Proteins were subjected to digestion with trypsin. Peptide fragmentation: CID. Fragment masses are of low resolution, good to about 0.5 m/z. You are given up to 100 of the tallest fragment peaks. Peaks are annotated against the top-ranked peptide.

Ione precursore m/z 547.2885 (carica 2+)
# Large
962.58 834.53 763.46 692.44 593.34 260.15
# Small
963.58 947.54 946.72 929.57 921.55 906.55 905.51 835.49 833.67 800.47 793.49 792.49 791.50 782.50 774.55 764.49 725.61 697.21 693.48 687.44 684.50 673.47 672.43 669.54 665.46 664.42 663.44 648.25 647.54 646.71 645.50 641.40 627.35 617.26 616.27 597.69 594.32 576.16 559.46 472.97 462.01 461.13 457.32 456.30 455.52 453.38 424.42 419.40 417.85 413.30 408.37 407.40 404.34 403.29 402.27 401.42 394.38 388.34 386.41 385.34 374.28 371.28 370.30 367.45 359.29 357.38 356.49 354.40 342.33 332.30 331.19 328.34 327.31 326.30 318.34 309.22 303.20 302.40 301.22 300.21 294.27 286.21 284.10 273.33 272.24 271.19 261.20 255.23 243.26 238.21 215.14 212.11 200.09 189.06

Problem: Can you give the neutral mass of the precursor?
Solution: Taking the proton mass 1.00728 off the m/z and then multiplying by 2 gives 1092.562 Da.

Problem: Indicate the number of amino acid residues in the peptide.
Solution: Number of residues: 11.

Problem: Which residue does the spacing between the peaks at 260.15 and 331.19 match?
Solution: Difference 71.04, in line with alanine (A) (residue mass 71.04).

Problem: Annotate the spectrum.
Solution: 294.27 (y2 +FK); 407.40 (y3 +L); 593.34 (y5 +DA); 692.44 (y6 +V); 763.46 (y7 +A); 834.53 (y8 +A); 417.85 (y8(2+)); 905.51 (y9 +A); 453.38 (y9(2+)); 962.58 (y10 +G); 189.06 (b2 +MG); 260.15 (b3 +A); 331.19 (b4 +A); 402.27 (b5 +A); 616.27 (b7 +VD); 800.47 (b9 +AL); 947.54 (b10 +F); 303.20 (a4); 403.29 (b5 M+1); 594.32 (y5 M+1); 617.26 (b7 M+1); 693.48 (y6 M+1); 764.49 (y7 M+1); 835.49 (y8 M+1); 906.55 (y9 M+1); 963.58 (y10 M+1)

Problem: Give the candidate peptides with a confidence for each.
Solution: {"MGAAAVDALFK": "99%"}

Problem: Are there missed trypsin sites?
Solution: No missed sites.